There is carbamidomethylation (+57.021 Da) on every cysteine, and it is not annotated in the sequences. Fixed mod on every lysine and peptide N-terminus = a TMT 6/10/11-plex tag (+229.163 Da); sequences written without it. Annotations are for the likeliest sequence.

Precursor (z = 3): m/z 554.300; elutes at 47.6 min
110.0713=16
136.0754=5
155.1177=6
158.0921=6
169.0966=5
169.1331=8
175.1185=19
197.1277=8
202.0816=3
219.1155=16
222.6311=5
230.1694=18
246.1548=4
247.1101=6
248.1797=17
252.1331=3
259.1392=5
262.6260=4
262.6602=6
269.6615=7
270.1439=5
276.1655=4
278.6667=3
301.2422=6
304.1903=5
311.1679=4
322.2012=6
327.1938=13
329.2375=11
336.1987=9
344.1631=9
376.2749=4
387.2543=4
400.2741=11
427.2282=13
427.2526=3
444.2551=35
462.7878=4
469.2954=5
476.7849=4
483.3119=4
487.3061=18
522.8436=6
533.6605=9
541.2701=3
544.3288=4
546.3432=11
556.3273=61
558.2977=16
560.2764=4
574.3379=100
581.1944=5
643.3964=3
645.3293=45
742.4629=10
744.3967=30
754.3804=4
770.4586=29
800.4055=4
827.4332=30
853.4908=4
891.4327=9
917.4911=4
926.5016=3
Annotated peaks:
158.0921,y1-NH3
169.0966,internal PA
169.1331,internal PV-CO
175.1185,y1
197.1277,internal PV
202.0816,internal SN
219.1155,internal VM(+15.99)-CO
222.6311,y4++
230.1694,intact tag
247.1101,internal VM(+15.99)
252.1331,internal PAT-H2O
259.1392,y2-NH3
270.1439,internal PAT
276.1655,y2
301.2422,a1
329.2375,b1
344.1631,internal PVM(+15.99)
400.2741,b2
427.2282,y4-NH3
444.2551,y4
469.2954,b3-H2O
487.3061,b3
541.2701,y5-NH3
546.3432,a4
556.3273,b4-H2O
558.2977,y5
574.3379,b4
645.3293,y6
742.4629,a6
744.3967,y7
770.4586,b6
827.4332,y8-CH4SO
853.4908,b7-CH4SO
891.4327,y8
917.4911,b7
926.5016,y9-CH4SO
Best match: VASSPVM(+15.99)VSNPATR (very strong, 99%)
Modified residues: oxidation on M7; Molecular formula: C67[13C]4H122N19[15N]O23S; Theoretical neutral mass: 1659.8817 Da; Intensity explained: 78%; Species: Mus musculus; Stretches of unproven order: P5-V6, P11-A12

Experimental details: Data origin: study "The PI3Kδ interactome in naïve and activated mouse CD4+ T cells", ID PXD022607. Material from Mus musculus was analysed. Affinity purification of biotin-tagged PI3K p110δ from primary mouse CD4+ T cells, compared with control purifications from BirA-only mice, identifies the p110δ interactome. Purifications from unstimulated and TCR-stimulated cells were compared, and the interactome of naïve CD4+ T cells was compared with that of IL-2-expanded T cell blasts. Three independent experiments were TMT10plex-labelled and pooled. The sample: material: CD4+ T cell blasts; extract: streptavidin affinity purification; mixed: p110δ-AviTag vs control pull-down, unstimulated vs TCR-stimulated. Proteins were digested with trypsin. MS/MS on Q Exactive Plus, fragmentation by HCD.